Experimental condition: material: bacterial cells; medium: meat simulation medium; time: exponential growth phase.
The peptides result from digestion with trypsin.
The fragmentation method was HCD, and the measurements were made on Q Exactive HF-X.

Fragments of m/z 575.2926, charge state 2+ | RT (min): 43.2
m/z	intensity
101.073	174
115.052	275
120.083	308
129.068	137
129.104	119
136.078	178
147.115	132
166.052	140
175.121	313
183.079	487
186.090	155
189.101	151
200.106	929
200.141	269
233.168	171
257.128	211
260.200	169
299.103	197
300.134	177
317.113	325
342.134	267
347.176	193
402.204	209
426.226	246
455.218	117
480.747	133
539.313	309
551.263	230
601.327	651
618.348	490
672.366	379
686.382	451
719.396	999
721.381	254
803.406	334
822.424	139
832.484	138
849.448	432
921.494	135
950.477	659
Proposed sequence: AQFMAPEDIK
Confidence: almost certain, 99%
Mods: none
Monoisotopic mass: 1148.5536 Da
Bond coverage: 6 of 9
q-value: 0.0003
From protein: 3-deoxy-8-phosphooctulonate synthase (kdsA, A0A9Q3SXP5)
Taxon: Leuconostoc gasicomitatum
Neutral mass: 1148.571 Da
Matched peaks: [(147.115, "y1+"), (260.200, "y2+"), (601.327, "y5+"), (672.366, "y6+"), (803.406, "y7+"), (402.204, "y7++"), (950.477, "y8+"), (200.106, "b2+"), (347.176, "b3+"), (129.104, "y1-H2O+"), (183.079, "b2-NH3+"), (342.134, "internal PED"), (455.218, "internal PEDI"), (101.073, "imm Q"), (120.083, "imm F")]
Apparently also in the isolation window: GGSDITGAIMAR/2 at m/z 574.80, with b2+ 115.052, y1+ 175.121, b4+ 317.113, y6+ 618.348, y7+ 719.396, y8+ 832.484